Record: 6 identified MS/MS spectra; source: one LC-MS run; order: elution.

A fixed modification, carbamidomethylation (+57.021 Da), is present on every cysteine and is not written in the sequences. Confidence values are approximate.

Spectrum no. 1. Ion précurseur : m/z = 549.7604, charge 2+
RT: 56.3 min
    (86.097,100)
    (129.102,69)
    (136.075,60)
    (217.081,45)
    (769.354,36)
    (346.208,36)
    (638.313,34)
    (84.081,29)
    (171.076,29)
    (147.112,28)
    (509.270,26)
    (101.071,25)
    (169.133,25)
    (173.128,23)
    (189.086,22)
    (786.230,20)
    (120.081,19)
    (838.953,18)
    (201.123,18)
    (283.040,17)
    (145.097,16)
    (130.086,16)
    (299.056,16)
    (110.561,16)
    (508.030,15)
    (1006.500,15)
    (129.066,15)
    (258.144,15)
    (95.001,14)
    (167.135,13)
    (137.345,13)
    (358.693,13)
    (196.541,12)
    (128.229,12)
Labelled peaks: imm(L/I) (86.097) | y1-H2O (129.102) | imm(Y) (136.075) | b2 (217.081) | y6 (769.354) | y3 (346.208) | y5 (638.313) | imm(K-NH3) (84.081) | y1 (147.112) | y4 (509.270) | imm(Q) (101.071) | a2 (189.086) | y1-NH3 (130.086) | y2-NH3 (258.144)
Possible identities:
#1 TDLMEYAQK 99%
Modifications: none
Matched intensity: 62%

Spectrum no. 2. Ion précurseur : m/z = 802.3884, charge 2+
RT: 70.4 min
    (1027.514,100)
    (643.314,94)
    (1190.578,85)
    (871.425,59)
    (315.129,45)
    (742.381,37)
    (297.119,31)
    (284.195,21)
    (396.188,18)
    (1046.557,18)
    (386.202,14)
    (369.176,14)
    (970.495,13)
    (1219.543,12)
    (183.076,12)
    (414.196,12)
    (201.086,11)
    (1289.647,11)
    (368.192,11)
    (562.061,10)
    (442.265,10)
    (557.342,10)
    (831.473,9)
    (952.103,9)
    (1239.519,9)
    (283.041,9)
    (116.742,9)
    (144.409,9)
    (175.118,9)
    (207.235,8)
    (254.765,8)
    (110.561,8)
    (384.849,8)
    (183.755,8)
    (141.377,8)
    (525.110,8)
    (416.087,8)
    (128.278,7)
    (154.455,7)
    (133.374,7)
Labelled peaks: y10 (1027.514) | y6 (643.314) | y11 (1190.578) | y8 (871.425) | b3 (315.129) | y7 (742.381) | b3-H2O (297.119) | b4-H2O (396.188) | a4 (386.202) | y9 (970.495) | b2-H2O (183.076) | b4 (414.196) | b2 (201.086) | y12 (1289.647) | y1 (175.118)
Possible identities:
#1 EANVYGVEVPGQEGR 99%
Modifications: none
Matched intensity: 69%

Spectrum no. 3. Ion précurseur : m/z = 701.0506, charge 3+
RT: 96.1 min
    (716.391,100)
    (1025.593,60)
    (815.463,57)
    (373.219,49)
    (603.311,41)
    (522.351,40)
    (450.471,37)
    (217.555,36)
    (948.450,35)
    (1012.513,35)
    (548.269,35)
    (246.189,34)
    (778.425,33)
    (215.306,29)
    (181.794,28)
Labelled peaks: y6 (716.391) | y9 (1025.593) | y7 (815.463) | y3 (373.219) | y5 (603.311)
Possible identities:
#1 KYPAM(ox)VIQEPLVLTEPTR 90%
Modifications: oxidation on M5
Matched intensity: 47%

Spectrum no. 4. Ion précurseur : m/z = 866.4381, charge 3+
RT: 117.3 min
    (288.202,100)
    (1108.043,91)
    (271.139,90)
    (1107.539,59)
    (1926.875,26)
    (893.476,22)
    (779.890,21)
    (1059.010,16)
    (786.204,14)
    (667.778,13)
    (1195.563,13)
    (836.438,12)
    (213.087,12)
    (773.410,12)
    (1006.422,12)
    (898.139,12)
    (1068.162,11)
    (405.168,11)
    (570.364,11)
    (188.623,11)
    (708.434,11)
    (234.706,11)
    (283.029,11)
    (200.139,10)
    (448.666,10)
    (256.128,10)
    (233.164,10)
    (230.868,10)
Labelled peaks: y2 (288.202) | y20++ M+1 (1108.043) | b3 (271.139) | y20++ (1107.539) | y14++ (779.890) | y19++ (1059.010) | y15++ (836.438)
Possible identities:
#1 GVNLPGCDLIGLQAVSERDEADLR 90%
Modifications: only the fixed ones
Matched intensity: 60%

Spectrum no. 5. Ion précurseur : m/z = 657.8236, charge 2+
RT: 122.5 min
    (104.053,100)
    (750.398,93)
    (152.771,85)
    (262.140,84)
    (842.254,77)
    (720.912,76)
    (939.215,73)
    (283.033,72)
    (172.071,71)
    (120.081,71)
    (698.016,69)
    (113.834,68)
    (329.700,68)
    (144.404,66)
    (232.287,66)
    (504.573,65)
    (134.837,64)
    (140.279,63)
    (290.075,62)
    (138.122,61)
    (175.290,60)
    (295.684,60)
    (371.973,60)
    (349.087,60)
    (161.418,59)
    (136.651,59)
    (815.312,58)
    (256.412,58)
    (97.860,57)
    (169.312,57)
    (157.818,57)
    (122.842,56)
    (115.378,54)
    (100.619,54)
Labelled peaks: imm(M) (104.053) | y6 (750.398) | y2 (262.140) | b2 (172.071) | imm(F) (120.081)
Possible identities:
#1 GNMYVFDIIDK 90%
Modifications: none
Matched intensity: 19%

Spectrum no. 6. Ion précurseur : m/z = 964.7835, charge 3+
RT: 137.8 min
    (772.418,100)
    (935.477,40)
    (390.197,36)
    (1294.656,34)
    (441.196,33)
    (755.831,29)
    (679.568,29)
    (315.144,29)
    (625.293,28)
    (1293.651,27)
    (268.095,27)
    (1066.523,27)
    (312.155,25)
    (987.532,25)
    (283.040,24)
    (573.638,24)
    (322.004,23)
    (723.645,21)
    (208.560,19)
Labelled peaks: y7 (772.418) | y8 (935.477) | y3 (390.197) | y12 M+1 (1294.656) | int(PDVE) (441.196) | b2 (315.144) | y12 (1293.651) | y9 (1066.523) | int(PDV) (312.155)
Possible identities:
#1 QWQPDVEWTEQTAGAVMYPTALNEK 90%
Modifications: none
Matched intensity: 58%

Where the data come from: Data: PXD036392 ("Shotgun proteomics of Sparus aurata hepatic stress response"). Organism of origin: Sparus aurata. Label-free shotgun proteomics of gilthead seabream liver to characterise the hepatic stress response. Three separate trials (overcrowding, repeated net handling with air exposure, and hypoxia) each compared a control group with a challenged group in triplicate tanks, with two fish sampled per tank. Experimental condition: material: liver; trial: overcrowding; time: 54 days. Digestion was done with trypsin. Instrument = Q Exactive.